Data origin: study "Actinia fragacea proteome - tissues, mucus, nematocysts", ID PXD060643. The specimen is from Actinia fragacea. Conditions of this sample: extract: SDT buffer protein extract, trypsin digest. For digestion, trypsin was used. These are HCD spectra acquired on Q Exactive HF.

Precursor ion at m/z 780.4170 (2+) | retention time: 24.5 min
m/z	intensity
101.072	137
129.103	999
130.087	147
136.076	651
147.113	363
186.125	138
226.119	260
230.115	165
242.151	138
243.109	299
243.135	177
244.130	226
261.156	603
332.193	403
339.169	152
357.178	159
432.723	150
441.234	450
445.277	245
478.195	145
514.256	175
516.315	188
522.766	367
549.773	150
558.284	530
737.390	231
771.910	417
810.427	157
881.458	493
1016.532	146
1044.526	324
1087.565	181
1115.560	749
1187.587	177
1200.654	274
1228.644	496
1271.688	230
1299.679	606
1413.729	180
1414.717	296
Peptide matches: {"RGLGNSPQAYALANK": "99%"}
Calculated mass: 1558.8216 Da; Error: -1.4 ppm; Bonds covered: 7 of 14; Protein: Vinculin (LOC116293823, A0A6P8HPZ5); Protein positions: 450-464; Residues the ladder does not order: R1-Q8
Marked peaks: 101.072 (immonium Q); 129.103 (y1-H2O); 130.087 (y1-NH3); 136.076 (immonium Y); 147.113 (y1); 226.119 (internal-PQ); 244.130 (y2-NH3); 261.156 (y2); 332.193 (y3); 432.723 (b9-NH3^2); 441.234 (b9^2); 445.277 (y4); 514.256 (b10-NH3^2); 516.315 (y5); 522.766 (b10^2); 549.773 (b11-NH3^2); 558.284 (b11^2); 771.910 (precursor-NH3^2); 810.427 (b8); 881.458 (b9); 1016.532 (a10); 1044.526 (b10); 1087.565 (a11); 1115.560 (b11); 1200.654 (a12); 1228.644 (b12); 1271.688 (a13); 1299.679 (b13); 1413.729 (b14)